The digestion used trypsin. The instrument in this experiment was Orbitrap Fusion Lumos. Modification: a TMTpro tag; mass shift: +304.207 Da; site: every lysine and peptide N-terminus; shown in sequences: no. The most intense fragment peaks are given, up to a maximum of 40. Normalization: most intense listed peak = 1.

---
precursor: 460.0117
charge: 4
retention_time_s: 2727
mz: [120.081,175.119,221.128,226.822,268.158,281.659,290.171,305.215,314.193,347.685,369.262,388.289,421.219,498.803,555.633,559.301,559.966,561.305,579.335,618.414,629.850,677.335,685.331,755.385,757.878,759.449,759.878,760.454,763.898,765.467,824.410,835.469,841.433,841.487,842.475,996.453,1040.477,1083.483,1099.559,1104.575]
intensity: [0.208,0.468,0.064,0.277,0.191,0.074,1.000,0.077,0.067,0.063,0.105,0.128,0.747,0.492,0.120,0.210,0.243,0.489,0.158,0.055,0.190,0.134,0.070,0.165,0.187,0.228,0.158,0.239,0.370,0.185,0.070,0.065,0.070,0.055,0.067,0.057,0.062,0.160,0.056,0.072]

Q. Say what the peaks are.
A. y1 +R = 175.119, y4 +TFR = 579.335, y4(2+) = 290.171, y5(2+) +D = 347.685, y6 +F = 841.433, y6(2+) = 421.219, b1(2+) +K = 369.262, b4(2+) +SGD = 498.803, b6(2+) +FD = 629.850, y2-17 = 314.193, y4-17(2+) = 281.659, y5-17 = 677.335, y6-17 = 824.410, y8-17 = 996.453, y9-17 = 1083.483, F immonium = 120.081, intact tag = 305.215

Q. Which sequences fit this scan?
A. KSGDFDTFRR
Match confidence: very high, 99%
Alternative assignments: none found

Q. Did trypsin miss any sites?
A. 2 left uncut: after K1 and R9.

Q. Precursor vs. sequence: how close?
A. Error +2.0 ppm vs. calculated m/z 460.0108.